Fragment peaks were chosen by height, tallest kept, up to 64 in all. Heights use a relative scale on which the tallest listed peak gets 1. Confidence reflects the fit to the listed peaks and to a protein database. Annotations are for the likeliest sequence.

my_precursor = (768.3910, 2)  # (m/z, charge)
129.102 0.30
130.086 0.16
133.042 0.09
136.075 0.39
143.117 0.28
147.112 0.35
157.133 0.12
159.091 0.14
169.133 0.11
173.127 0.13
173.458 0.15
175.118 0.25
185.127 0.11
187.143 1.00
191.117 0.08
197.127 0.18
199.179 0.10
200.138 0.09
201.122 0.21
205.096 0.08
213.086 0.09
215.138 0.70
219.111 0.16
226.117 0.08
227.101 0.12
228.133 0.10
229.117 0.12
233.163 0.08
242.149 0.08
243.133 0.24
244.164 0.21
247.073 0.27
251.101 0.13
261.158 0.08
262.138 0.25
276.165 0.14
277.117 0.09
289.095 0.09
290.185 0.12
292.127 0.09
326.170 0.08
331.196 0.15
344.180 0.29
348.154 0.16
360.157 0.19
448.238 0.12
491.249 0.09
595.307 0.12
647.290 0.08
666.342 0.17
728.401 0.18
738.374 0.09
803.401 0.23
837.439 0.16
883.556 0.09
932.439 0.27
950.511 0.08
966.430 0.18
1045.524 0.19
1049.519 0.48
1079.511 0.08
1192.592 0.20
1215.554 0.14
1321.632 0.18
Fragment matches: a2 = 187.14; b2 = 215.14; y1 = 147.11; y1-H2O = 129.10; b3 = 344.18; y8 = 932.44; y2 = 262.14; y7 = 803.40; y10 = 1192.59; y9 = 1045.52; b2-H2O = 197.13; y11 = 1321.63; y6 = 666.34; y1-NH3 = 130.09; y4 = 448.24; y5 = 595.31; b4 = 491.25; b3-H2O = 326.17
Top hit: TLEFLEHAFSVDK (confidence 99%)
PTMs: none | Elemental formula: C71H106N16O22 | Calculated mass: 1534.7668 Da | Bond coverage: 10 of 12 | Precursor neutral mass: 1534.767 Da | Order not shown by the fragments: T1-L2, S10-V11

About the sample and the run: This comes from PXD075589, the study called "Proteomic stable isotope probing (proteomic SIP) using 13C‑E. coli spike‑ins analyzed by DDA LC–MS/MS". Recorded for this sample: organism: mouse gut microbiome with Escherichia coli spike-in; material: feces peptides spiked with E. coli peptides; treatment: 13C-labeled E. coli peptide spike-in; dose: 50 atom% 13C. Cleaved with trypsin. Spectra were acquired by HCD fragmentation; the instrument was Orbitrap Fusion.